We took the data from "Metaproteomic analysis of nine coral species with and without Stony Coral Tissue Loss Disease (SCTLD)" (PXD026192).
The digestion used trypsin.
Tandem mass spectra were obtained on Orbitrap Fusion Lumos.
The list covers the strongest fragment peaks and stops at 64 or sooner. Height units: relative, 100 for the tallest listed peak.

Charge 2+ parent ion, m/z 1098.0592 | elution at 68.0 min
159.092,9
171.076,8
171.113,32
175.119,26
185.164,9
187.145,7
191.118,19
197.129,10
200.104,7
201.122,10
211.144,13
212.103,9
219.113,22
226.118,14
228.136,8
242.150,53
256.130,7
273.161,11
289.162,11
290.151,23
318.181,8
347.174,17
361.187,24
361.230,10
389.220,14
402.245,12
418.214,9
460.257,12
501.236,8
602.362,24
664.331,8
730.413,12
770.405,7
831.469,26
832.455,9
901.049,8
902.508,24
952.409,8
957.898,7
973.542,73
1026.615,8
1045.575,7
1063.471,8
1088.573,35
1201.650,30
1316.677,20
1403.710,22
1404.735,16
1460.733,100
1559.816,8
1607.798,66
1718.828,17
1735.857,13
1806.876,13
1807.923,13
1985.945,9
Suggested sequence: VAAFAQFGSDLDAATQSLLNR (prob. 99%)
Elemental formula: C96H151N27O32
Explained intensity: 73%
Cleavages seen: 18 of 20
Precursor neutral mass: 2194.104 Da
Specificity: one end was not made by the enzyme
Peak identities:
1460.733  y14
973.542  y9
1607.798  y15
242.150  b3
1088.573  y10
171.113  b2
1201.650  y11
831.469  y7
175.119  y1
602.362  y5
361.187  int AAFA
902.508  y8
290.151  int AAF
1403.710  y13
219.113  int AF
1316.677  y12
191.118  int AF-CO
1718.828  y16-NH3
389.220  b4
1735.857  y16
402.245  y3
460.257  b5
730.413  y6
289.162  y2
201.122  int SL
228.136  int LN
200.104  int AQ